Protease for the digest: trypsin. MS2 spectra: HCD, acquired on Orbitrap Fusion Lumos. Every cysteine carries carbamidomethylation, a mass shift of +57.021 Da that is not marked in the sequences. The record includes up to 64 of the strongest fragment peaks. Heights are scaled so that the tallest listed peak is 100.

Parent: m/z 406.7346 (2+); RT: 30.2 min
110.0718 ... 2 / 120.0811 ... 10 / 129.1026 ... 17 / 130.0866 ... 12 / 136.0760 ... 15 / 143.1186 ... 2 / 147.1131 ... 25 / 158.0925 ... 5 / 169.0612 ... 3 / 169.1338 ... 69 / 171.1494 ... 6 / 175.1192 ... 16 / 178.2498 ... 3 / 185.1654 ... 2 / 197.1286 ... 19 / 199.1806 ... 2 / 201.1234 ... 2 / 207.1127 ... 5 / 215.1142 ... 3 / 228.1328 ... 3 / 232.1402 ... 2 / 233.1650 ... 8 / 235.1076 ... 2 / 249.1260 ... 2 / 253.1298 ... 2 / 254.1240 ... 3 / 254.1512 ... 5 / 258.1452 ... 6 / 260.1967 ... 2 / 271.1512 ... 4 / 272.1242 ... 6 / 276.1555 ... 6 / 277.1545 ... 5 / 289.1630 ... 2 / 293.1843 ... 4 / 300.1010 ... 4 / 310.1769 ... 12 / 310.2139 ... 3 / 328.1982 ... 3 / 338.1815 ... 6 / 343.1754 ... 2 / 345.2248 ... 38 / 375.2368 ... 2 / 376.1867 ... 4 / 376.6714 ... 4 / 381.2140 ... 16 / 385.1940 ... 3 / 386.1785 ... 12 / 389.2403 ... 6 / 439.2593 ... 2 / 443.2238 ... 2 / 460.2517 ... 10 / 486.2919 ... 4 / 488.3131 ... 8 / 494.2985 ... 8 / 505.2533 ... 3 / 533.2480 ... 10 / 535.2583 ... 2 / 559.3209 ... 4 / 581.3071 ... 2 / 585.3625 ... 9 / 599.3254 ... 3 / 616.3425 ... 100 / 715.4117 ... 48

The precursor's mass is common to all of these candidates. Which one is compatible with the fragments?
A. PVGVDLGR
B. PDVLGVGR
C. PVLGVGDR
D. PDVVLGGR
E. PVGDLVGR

It's A: PVGVDLGR. Matched b and y ions stand at 9 for A, 3 for B, 5 for C, 4 for D and 7 for E.

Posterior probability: 0.99
Matched peaks: 158.0925: y1-NH3; 169.1338: a2; 175.1192: y1; 197.1286: b2; 215.1142: y2-NH3; 232.1402: y2; 254.1512: b3; 272.1242: internal-GVD; 328.1982: y3-NH3; 345.2248: y3; 443.2238: y4-NH3; 460.2517: y4; 559.3209: y5; 616.3425: y6; 715.4117: y7